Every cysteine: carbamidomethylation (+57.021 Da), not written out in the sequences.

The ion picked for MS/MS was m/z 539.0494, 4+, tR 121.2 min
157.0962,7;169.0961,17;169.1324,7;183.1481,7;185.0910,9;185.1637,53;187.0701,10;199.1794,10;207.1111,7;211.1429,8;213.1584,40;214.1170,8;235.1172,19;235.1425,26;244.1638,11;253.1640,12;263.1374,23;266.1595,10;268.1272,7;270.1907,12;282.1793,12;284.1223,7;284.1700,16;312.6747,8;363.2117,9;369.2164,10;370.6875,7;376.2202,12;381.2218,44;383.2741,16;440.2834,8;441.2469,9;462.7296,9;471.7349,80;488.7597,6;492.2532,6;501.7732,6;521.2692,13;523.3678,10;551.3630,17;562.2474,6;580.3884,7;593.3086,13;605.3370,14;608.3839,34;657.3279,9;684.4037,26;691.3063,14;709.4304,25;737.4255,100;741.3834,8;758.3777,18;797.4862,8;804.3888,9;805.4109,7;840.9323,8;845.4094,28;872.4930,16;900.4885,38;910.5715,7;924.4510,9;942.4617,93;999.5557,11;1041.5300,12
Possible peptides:
#1 LRLPAGEYVIVPSTFEPHK - 99%
Modifications: none; Formula: C101H157N25O27; Theoretical neutral mass: 2152.1681 Da; Intensity explained: 82%; Backbone bonds with an ion: 14 of 18; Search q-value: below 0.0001; Neutral mass: 2152.168 Da; Order not shown by the fragments: L1-R2, P4-A5, F15-E16, H18-K19
Peak annotations: internal PS-CO (157.0962) | internal PA (169.0961) | internal LP-CO (183.1481) | internal PS (185.0910) | internal VI-CO (185.1637) | internal GE (187.0701) | internal LP (211.1429) | internal VI (213.1584) | internal PH (235.1172) | internal YV-CO (235.1425) | b2-NH3 (253.1640) | internal YV (263.1374) | y2-H2O (266.1595) | b2 (270.1907) | internal LPA (282.1793) | y2 (284.1700) | y3-H2O (363.2117) | b7^2 (369.2164) | y6-H2O^2 (370.6875) | internal YVI (376.2202) | y3 (381.2218) | b3 (383.2741) | y8-H2O^2 (462.7296) | y8^2 (471.7349) | y4-H2O (492.2532) | y9^2 (521.2692) | a5 (523.3678) | b5 (551.3630) | internal PSTFE (562.2474) | a6 (580.3884) | b6 (608.3839) | y5 (657.3279) | a7 (709.4304) | b7 (737.4255) | y6 (758.3777) | y7 (845.4094) | a8 (872.4930) | b8 (900.4885) | y8-H2O (924.4510) | y8 (942.4617) | b9 (999.5557) | y9 (1041.5300)

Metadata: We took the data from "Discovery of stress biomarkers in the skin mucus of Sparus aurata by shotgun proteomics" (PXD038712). Sampled organism(s): Sparus aurata. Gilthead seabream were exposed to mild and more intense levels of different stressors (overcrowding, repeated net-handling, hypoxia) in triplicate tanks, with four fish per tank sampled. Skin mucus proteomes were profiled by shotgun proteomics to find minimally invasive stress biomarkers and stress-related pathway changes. Experimental condition: material: skin mucus; treatment: hypoxia. The proteins were cleaved with trypsin. The instrument used was Q Exactive.